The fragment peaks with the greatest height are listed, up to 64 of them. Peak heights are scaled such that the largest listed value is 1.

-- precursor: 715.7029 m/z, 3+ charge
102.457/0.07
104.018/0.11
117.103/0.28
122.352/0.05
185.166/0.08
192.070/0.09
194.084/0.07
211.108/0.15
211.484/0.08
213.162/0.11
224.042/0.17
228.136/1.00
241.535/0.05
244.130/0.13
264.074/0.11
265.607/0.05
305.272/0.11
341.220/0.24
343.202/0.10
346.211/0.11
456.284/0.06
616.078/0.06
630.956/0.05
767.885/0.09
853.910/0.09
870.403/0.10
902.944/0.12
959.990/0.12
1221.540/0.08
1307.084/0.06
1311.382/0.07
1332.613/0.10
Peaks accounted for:
185.166: internal IV-28
211.108: b2-17
213.162: internal IV
228.136: b2
244.130: internal TAA
341.220: b3
346.211: y3
870.403: y8
902.944: y17(2+)
1221.540: y11
Potential peptides: {"VQIVTAALQSYTHGTNDAQK": "90%"}
Mods: none
Formula: C92H149N27O32
Bond coverage: 5 of 19
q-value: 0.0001
From protein: Probable low-affinity inorganic phosphate transporter (pit, O34436)
Protein's organism: Bacillus subtilis

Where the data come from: Biological source: Bacillus subtilis subsp. subtilis str. 168. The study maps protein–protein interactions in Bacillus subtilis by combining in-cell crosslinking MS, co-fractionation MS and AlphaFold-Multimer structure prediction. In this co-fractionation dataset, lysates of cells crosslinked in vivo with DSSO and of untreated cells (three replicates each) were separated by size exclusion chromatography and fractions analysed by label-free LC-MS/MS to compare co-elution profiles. Sample conditions: strain: 168. enzyme=trypsin. The measurements were made on Q Exactive.